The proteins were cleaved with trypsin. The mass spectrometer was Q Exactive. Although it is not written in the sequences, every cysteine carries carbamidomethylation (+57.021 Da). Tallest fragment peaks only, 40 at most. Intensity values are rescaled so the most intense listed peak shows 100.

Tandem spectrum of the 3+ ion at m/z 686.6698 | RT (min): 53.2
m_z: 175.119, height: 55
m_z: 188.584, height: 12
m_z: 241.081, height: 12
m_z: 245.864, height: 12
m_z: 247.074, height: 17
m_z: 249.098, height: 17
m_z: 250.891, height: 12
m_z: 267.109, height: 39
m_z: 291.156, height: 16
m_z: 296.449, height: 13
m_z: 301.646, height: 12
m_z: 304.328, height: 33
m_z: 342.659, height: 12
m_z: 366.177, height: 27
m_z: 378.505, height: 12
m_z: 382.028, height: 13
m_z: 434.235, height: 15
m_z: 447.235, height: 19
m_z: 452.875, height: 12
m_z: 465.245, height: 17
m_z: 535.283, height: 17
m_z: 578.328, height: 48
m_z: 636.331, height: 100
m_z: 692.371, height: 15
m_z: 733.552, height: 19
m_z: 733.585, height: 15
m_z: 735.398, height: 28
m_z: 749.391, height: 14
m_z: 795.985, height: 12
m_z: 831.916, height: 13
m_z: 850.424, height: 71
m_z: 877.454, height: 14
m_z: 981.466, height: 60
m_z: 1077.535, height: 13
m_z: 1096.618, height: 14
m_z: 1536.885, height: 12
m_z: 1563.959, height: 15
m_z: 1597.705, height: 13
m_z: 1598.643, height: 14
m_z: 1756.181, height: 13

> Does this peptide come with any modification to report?
No, none to report.

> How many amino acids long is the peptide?
20 residues in total.

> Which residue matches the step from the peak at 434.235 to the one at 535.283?
Spacing 101.048 -> threonine (T), residue mass 101.048.

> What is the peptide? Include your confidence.
EHVVLGGGQEAMDVTTTSAR [99%]

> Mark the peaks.
- 175.119: y_1
- 247.074: int MD
- 249.098: b_2-H2O
- 267.109: b_2
- 366.177: b_3
- 434.235: y_4
- 447.235: b_4-H2O
- 465.245: b_4
- 535.283: y_5
- 578.328: b_5
- 636.331: y_6
- 692.371: b_7
- 735.398: y_7
- 749.391: b_8
- 850.424: y_8
- 877.454: b_9
- 981.466: y_9
- 1077.535: b_11

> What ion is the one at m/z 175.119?
The peak at m/z 175.119 belongs to y_1, i.e. the last residue (R), charge 1+.

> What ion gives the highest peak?
You are looking at y_6 at m/z 636.331, which corresponds to the last 6 residues (TTTSAR), charge 1+.

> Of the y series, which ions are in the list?
y1, y4, y5, y6, y7, y8 and y9.

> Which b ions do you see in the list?
b2, b3, b4, b5, b7, b8, b9 and b11.